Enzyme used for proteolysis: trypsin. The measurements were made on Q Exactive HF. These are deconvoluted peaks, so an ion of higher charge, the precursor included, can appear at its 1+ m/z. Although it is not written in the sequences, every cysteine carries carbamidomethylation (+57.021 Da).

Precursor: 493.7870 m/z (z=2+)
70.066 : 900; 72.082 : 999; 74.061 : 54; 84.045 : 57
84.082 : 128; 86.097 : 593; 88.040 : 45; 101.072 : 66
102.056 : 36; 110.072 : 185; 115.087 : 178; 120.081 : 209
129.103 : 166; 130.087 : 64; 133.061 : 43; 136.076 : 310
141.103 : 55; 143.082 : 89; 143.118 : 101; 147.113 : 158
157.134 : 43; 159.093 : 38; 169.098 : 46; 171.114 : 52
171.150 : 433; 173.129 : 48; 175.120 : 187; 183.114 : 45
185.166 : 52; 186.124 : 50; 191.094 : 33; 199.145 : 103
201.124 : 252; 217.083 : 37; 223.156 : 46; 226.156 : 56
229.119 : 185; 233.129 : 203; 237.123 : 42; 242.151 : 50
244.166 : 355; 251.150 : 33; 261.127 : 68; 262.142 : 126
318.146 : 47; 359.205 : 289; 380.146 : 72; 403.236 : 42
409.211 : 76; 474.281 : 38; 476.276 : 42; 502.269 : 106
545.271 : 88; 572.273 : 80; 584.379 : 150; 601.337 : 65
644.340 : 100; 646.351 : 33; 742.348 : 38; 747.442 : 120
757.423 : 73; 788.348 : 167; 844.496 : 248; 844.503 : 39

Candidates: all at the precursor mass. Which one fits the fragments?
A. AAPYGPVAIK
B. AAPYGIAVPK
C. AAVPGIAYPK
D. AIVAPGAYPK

Answer: B, AAPYGIAVPK. Matching the b and y ions to the spectrum gives 5 for A, 7 for B, 5 for C and 2 for D.

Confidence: 99%
Matched peaks: 147.113: y(1)+ | 244.166: y(2)+ | 584.379: y(6)+ | 747.442: y(7)+ | 844.496: y(8)+ | 143.082: b(2)+ | 644.340: b(7)+ | 129.103: y(1)-H2O+ | 130.087: y(1)-NH3+ | 226.156: y(2)-H2O+ | 115.087: a(2)+ | 141.103: internal AP-CO | 143.118: internal GI-CO | 169.098: internal AP | 171.114: internal GI | 233.129: internal PY-CO | 242.151: internal GIA | 261.127: internal PY | 318.146: internal PYG | 502.269: internal PYGIA | 601.337: internal PYGIAV | 70.066: imm(P) | 72.082: imm(V) | 84.082: imm(K-NH3) | 86.097: imm(L/I) | 136.076: imm(Y)